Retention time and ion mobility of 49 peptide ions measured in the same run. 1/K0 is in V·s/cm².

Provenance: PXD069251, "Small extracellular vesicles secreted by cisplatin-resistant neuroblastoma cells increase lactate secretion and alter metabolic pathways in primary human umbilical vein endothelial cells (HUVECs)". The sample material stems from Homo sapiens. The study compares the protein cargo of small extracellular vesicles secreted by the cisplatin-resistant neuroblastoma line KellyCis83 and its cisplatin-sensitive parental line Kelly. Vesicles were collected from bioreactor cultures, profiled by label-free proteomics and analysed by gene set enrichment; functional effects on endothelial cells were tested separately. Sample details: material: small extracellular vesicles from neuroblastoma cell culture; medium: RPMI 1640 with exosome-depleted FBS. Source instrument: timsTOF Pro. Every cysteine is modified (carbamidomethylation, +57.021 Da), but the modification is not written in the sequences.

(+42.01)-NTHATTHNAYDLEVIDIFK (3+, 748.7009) RT 43.9 min; 1/K0 = 0.971
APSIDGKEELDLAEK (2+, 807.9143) RT 24.8 min; 1/K0 = 1.079
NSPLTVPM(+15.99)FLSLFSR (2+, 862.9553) RT 58.4 min; 1/K0 = 1.068
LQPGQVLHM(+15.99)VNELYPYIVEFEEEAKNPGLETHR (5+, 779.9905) RT 54.3 min; 1/K0 = 0.973
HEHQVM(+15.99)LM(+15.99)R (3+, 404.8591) RT 8.9 min; 1/K0 = 0.726
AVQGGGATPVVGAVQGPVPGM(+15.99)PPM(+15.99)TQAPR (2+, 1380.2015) RT 30.4 min; 1/K0 = 1.287
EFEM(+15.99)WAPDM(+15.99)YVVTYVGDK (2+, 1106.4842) RT 44.9 min; 1/K0 = 1.205
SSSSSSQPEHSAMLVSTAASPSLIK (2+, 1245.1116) RT 30.5 min; 1/K0 = 1.292
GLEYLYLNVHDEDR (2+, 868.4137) RT 33.8 min; 1/K0 = 1.144
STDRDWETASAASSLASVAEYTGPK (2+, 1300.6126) RT 38.6 min; 1/K0 = 1.304
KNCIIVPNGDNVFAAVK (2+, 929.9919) RT 34.6 min; 1/K0 = 1.128
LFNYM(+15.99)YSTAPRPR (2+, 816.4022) RT 23.0 min; 1/K0 = 1.085
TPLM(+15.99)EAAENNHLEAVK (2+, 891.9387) RT 21.8 min; 1/K0 = 1.144
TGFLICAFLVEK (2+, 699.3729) RT 52.5 min; 1/K0 = 0.995
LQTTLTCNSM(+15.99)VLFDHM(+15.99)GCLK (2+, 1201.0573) RT 32.8 min; 1/K0 = 1.276
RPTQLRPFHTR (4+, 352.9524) RT 9.6 min; 1/K0 = 0.711
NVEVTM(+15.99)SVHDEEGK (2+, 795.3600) RT 12.2 min; 1/K0 = 1.064
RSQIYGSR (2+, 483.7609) RT 9.0 min; 1/K0 = 0.828
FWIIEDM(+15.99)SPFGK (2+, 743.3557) RT 46.9 min; 1/K0 = 0.996
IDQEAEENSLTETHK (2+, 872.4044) RT 14.7 min; 1/K0 = 1.118
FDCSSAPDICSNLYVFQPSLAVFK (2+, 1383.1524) RT 55.4 min; 1/K0 = 1.379
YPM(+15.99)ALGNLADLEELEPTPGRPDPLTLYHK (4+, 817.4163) RT 47.9 min; 1/K0 = 0.939
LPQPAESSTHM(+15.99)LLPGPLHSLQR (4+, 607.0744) RT 31.2 min; 1/K0 = 0.898
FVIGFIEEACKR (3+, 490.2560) RT 36.4 min; 1/K0 = 0.799
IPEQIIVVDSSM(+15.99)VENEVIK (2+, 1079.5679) RT 44.1 min; 1/K0 = 1.239
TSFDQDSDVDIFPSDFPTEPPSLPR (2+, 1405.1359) RT 50.7 min; 1/K0 = 1.363
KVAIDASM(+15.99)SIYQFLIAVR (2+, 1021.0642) RT 52.1 min; 1/K0 = 1.190
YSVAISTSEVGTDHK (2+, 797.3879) RT 20.8 min; 1/K0 = 1.101
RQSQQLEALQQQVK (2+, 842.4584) RT 18.5 min; 1/K0 = 1.072
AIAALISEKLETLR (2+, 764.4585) RT 40.8 min; 1/K0 = 1.103
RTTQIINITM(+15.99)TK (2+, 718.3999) RT 19.4 min; 1/K0 = 1.012
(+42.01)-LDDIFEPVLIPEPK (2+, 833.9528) RT 57.3 min; 1/K0 = 1.065
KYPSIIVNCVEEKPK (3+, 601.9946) RT 21.8 min; 1/K0 = 0.908
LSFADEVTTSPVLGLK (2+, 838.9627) RT 45.2 min; 1/K0 = 1.104
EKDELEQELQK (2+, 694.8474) RT 17.2 min; 1/K0 = 0.964
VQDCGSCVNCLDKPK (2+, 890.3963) RT 13.0 min; 1/K0 = 1.176
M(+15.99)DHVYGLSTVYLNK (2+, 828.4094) RT 28.9 min; 1/K0 = 1.068
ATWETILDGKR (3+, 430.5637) RT 30.4 min; 1/K0 = 0.740
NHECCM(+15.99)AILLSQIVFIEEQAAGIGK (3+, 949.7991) RT 57.5 min; 1/K0 = 1.127
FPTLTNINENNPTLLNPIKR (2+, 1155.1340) RT 41.0 min; 1/K0 = 1.308
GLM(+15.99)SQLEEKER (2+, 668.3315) RT 13.0 min; 1/K0 = 0.994
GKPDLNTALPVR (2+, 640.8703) RT 22.1 min; 1/K0 = 0.928
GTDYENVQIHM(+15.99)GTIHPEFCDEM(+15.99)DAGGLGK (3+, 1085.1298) RT 29.7 min; 1/K0 = 1.049
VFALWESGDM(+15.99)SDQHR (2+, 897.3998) RT 30.7 min; 1/K0 = 1.121
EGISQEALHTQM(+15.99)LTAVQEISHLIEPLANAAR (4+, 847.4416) RT 55.5 min; 1/K0 = 1.055
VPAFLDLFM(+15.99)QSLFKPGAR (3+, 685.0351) RT 55.9 min; 1/K0 = 0.911
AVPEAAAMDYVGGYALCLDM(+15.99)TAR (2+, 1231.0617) RT 48.4 min; 1/K0 = 1.388
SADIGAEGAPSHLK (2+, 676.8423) RT 14.1 min; 1/K0 = 1.006
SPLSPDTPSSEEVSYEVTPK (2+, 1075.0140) RT 30.4 min; 1/K0 = 1.207